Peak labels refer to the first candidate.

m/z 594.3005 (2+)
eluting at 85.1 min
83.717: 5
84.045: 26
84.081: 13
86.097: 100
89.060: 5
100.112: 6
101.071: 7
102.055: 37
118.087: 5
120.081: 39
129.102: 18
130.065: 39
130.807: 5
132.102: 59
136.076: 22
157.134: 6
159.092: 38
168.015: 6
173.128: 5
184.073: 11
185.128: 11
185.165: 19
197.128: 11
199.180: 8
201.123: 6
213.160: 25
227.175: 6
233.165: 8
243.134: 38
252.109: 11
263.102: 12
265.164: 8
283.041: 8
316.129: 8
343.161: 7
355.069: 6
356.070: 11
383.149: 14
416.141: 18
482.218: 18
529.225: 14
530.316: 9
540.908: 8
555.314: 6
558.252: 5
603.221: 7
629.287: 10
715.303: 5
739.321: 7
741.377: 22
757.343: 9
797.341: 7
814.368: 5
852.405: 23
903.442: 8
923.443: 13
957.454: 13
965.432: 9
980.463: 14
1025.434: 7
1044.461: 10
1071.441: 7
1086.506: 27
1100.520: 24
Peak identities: [(132.102, "y1"), (213.160, "b2"), (555.314, "b5"), (741.377, "b7"), (243.134, "y2-18"), (185.165, "a2"), (343.161, "IND internal"), (416.141, "NDAD internal"), (84.045, "imm(E-18)"), (86.097, "imm(L/I)"), (102.055, "imm(E)"), (159.092, "imm(W)")]
Top hit: VLINDADWEL
Conf.: 90%
Monoisotopic mass: 1186.5870 Da
Cleavages seen: 4 of 9
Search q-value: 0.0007
Protein: Ubiquitin-related modifier 1 (URM1, Q9BTM9)
Protein positions: 69-78
Organism: Homo sapiens
Measured neutral mass: 1186.586 Da

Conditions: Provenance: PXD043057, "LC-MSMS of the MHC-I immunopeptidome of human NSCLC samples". This one is from Homo sapiens. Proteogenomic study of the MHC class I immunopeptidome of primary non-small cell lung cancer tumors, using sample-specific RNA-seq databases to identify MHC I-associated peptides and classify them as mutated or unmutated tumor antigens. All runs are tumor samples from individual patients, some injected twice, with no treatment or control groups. Take into account that no protease digestion was applied to these peptides. The measurements were made on orbitrap.